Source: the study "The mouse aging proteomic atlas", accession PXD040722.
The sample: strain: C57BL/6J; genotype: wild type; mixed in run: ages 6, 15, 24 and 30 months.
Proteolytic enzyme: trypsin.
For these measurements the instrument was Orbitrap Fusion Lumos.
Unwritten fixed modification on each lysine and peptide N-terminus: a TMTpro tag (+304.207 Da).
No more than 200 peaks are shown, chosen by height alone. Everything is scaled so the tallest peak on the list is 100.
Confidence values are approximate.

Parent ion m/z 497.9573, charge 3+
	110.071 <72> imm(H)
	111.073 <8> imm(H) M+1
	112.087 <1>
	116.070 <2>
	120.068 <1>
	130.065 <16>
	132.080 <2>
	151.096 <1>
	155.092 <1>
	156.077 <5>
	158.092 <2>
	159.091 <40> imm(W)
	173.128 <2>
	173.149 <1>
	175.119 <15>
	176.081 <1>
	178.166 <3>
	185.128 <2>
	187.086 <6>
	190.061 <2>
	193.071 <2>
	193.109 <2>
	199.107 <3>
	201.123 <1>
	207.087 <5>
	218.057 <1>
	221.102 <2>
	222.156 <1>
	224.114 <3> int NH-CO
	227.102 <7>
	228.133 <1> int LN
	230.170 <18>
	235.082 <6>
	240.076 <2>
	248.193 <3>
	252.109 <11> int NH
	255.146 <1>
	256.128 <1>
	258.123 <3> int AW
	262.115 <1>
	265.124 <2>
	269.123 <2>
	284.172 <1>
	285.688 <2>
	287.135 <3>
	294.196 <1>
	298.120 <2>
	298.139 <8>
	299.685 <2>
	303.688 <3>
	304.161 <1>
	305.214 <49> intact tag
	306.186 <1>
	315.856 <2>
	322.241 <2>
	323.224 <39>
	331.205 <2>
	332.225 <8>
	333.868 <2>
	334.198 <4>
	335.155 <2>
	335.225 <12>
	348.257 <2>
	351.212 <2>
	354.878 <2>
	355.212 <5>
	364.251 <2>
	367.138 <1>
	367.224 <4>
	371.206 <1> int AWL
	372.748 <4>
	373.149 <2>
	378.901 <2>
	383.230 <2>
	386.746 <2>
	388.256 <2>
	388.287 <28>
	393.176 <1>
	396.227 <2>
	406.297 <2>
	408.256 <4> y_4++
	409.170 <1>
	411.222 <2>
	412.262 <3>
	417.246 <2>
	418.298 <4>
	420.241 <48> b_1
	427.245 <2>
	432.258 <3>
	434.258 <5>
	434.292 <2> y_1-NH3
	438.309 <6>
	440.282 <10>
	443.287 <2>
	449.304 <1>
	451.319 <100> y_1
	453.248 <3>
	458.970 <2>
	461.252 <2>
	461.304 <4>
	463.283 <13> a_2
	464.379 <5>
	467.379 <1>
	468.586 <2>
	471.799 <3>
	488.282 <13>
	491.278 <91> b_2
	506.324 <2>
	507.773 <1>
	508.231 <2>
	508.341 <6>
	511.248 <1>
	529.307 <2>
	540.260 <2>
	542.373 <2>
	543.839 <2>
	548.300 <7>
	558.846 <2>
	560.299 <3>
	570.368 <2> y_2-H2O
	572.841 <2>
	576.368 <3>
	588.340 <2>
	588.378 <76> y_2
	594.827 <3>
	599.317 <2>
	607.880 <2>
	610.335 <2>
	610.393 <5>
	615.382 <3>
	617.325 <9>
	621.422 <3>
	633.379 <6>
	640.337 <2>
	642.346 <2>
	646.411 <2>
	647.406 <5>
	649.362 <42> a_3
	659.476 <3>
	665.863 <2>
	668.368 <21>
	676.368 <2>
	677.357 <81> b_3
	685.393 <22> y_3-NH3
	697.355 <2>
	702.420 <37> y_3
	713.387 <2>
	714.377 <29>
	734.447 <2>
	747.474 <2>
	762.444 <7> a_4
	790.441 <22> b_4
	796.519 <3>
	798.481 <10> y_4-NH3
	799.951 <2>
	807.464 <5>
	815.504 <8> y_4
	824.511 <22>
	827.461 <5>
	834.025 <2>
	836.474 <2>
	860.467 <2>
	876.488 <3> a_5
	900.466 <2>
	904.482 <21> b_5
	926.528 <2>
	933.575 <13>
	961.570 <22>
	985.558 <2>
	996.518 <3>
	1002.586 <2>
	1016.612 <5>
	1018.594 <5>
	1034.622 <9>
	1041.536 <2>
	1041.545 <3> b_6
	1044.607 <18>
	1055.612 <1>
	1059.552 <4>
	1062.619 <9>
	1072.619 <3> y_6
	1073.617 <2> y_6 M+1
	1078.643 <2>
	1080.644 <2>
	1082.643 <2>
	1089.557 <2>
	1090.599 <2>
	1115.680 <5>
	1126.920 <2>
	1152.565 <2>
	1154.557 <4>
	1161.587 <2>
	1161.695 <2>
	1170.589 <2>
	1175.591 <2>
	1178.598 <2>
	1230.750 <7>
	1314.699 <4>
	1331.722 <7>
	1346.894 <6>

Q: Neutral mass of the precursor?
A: Take the m/z, subtract 1.00728, multiply what remains by 3, and you get 1490.850 Da.

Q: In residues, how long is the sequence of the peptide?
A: Number of residues: 7.

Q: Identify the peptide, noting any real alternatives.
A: DAWLNHK
Assignment confidence: 99%
Close rivals: n/a